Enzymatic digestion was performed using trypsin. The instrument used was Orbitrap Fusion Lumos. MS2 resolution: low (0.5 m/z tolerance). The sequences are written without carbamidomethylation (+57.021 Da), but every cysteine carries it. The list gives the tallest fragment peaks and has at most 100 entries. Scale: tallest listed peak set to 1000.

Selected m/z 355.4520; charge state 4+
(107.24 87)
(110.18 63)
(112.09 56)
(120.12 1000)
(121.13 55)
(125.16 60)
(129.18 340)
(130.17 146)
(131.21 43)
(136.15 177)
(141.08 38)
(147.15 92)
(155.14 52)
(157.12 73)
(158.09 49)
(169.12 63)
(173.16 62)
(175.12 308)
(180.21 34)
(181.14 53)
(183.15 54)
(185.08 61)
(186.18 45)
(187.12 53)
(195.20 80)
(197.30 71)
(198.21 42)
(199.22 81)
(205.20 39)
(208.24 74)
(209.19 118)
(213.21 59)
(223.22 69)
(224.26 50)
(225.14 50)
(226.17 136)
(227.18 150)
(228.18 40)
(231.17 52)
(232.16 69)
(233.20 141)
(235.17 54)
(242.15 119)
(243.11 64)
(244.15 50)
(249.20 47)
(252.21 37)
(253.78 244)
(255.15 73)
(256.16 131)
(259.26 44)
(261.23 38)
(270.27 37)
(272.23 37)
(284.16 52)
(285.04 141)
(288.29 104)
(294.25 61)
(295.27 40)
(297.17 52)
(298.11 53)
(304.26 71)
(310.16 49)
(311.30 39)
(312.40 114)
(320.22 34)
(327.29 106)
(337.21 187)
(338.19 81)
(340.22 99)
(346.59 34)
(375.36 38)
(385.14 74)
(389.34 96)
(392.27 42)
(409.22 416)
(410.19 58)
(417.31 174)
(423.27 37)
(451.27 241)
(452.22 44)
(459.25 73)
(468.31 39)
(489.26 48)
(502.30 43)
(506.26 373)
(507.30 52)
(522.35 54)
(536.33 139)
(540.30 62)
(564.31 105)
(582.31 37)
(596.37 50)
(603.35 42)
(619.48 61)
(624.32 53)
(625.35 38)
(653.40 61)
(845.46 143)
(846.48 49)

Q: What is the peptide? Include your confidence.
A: FLANKPELPPHR - firm

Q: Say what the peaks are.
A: imm. F (120.12), y3 (409.22), y4 (506.26), y1 (175.12), y4++ (253.78), y7 (845.46), a2 (233.20), b6-H2O++ (327.29), y3 iso1 (410.19), y4 iso1 (507.30), y7 iso1 (846.48), b2 (261.23), y7++ (423.27)

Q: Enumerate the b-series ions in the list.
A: b2.